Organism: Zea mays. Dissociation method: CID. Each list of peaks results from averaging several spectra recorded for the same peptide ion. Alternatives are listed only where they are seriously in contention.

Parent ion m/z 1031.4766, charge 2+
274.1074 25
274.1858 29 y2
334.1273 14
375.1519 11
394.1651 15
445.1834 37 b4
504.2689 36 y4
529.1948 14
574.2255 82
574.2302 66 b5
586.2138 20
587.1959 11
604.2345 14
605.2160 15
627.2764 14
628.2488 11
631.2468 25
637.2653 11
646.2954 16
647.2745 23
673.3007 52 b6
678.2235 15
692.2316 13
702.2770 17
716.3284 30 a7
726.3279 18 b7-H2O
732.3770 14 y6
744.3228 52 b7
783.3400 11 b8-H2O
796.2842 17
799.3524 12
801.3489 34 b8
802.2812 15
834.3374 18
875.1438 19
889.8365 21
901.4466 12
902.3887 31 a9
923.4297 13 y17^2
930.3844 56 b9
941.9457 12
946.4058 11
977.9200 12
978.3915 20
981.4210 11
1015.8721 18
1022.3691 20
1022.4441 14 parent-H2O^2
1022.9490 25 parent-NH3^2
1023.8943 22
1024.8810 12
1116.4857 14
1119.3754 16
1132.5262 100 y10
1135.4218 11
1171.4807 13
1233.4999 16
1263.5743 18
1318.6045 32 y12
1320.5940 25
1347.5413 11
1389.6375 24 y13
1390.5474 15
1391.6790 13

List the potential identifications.
TDEVEVAGEPSSEEVETVR, probability 0.99